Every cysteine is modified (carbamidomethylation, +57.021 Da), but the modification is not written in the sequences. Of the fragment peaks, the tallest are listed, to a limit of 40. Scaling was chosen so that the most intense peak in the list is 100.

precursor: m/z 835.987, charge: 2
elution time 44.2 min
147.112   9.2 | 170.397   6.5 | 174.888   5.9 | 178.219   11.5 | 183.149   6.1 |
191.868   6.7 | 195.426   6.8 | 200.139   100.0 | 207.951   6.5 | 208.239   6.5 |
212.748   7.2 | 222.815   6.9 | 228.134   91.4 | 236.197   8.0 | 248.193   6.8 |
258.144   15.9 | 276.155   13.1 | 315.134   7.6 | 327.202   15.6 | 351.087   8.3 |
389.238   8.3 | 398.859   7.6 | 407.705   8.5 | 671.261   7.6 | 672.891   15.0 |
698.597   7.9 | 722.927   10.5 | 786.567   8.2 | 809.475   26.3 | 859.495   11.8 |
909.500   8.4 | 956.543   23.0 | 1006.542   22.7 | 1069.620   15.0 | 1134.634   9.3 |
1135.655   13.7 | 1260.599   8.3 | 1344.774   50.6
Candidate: NIVPLKDELLFIEK
Conf.: 99%
Lower-ranked matches: n/a
Bonds covered: 8 of 13; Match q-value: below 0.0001; Taxon: Flavobacterium johnsoniae; Neutral mass: 1669.959 Da; Order taken from the database: N1-I2, P4-L5, D7-E8, L9-F11
Fragment annotation: 147.112 y1 | 200.139 a2 | 228.134 b2 | 258.144 y2-H2O | 276.155 y2 | 327.202 b3 | 389.238 y3 | 672.891 y11++ | 909.500 b8 | 1006.542 y8 | 1134.634 y9 | 1344.774 y11

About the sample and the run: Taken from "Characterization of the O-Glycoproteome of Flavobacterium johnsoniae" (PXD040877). The specimen is from Flavobacterium johnsoniae UW101. Sample details: strain: UW101; extract: SDS-PAGE gel bands, trypsin digest. Protease for the digest: trypsin. For these measurements the instrument was Orbitrap Fusion Lumos.